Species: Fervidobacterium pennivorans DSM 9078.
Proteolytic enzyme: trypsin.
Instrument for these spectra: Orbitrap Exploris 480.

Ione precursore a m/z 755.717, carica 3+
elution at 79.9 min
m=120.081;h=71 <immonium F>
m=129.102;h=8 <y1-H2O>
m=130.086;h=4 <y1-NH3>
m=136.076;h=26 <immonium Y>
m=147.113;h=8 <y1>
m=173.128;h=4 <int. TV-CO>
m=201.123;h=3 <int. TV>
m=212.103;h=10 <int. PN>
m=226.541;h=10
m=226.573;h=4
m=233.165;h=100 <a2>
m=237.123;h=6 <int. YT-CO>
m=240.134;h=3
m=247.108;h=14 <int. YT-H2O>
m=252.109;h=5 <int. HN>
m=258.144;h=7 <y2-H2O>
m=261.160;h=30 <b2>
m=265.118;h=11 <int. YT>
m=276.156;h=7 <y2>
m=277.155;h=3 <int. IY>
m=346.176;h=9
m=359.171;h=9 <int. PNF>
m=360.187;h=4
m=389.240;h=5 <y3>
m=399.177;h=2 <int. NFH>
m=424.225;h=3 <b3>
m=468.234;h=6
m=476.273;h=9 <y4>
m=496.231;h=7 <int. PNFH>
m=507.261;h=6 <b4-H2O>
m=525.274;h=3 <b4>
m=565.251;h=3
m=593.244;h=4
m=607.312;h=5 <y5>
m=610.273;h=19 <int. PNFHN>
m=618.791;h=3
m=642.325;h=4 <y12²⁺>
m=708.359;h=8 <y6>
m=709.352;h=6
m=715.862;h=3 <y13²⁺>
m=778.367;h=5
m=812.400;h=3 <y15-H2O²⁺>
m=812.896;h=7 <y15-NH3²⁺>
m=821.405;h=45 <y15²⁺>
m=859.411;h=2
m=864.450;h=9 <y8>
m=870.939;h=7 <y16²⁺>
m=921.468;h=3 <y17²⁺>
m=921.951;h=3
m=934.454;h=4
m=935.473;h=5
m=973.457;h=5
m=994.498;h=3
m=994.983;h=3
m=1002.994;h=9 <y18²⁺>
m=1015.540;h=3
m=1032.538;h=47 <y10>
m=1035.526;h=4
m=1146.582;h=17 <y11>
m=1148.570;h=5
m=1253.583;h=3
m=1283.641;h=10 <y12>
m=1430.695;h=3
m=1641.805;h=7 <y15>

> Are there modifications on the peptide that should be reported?
No reportable modification.

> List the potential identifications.
FIYTVPNFHNPAGVTMSLEK 99%

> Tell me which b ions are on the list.
b2, b3 and b4.